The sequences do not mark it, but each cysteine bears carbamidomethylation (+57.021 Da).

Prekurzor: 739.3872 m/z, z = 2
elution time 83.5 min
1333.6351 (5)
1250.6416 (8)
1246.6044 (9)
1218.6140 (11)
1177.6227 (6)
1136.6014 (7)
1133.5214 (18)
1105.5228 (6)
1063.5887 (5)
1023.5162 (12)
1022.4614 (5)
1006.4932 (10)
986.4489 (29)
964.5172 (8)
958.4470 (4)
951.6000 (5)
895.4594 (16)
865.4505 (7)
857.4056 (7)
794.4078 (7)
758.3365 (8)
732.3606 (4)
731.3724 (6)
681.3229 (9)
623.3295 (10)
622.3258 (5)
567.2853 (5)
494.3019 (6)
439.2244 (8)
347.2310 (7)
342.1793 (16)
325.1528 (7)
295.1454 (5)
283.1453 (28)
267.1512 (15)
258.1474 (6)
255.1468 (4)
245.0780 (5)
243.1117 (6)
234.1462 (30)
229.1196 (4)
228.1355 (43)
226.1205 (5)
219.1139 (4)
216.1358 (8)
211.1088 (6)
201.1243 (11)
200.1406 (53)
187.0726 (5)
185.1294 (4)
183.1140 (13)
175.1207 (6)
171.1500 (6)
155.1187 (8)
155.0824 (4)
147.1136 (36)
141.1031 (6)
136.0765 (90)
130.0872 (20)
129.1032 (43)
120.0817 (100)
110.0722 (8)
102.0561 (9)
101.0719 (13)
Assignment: NLNLQTLNQYEK
Probability: 0.99
Other candidates: none
Modifications: none
Chemical formula: C64H104N18O22
Theoretical neutral mass: 1476.7573 Da
Intensity explained: 49%
Cleavages seen: 9 of 11
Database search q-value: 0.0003
From protein: Cation efflux protein transmembrane domain-containing protein (CAALFM_C104980CA, A0A1D8PDG5)
Species: Candida albicans
Order taken from the database: N1-L2, Y10-E11
Fragment matches: 136.0765 -> Imm-Y, 200.1406 -> a2, 228.1355 -> b2, 129.1032 -> y1-H2O, 147.1136 -> y1, 130.0872 -> y1-NH3, 342.1793 -> b3, 895.4594 -> y7, 101.0719 -> Imm-Q, 1023.5162 -> y8, 1006.4932 -> y8-NH3, 681.3229 -> y5, 102.0561 -> Imm-E, 439.2244 -> y3, 1250.6416 -> y10, 325.1528 -> b3-NH3, 794.4078 -> y6, 1136.6014 -> y9, 243.1117 -> internal-NQ, 258.1474 -> y2-H2O, 211.1088 -> b2-NH3, 567.2853 -> y4

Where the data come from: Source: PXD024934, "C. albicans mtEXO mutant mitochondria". Sample from Candida albicans. Conditions of this sample: material: isolated mitochondria; extract: FASP trypsin digest. Peptides were produced with trypsin as the protease. Spectra were recorded on LTQ Orbitrap Elite using HCD fragmentation.